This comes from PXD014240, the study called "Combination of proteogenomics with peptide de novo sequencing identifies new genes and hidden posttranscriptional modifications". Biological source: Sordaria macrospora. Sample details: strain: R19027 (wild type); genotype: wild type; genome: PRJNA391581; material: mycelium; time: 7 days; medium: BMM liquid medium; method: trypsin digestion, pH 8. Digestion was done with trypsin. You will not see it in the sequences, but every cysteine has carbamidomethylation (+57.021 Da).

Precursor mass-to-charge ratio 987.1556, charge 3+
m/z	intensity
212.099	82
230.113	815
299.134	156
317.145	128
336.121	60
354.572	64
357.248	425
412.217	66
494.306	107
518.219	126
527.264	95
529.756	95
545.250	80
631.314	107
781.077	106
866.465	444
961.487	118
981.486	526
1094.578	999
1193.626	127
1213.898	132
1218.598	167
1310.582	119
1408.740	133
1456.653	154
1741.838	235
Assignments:
212.099 → b2-H2O+
230.113 → b2+
299.134 → b3-H2O+
317.145 → b3+
357.248 → y3+
412.217 → b4-H2O+
494.306 → y4+
545.250 → b5+
866.465 → y8+
981.486 → y9+
1094.578 → y10+
1193.626 → y11+
Match: TQSLDYGIVLEGEVDM[+15.9949]VLDSGEVHPLK
Estimated confidence: good
Modified residues: oxidation on M16; Elemental formula: C129H207N31O46S; Precursor mass error: -2.8 ppm; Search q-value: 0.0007; Protein match: Cupin type-2 domain-containing protein (SMACR_03348, A0A8S8ZK08); Position in protein: 109-135; Neutral mass: 2958.445 Da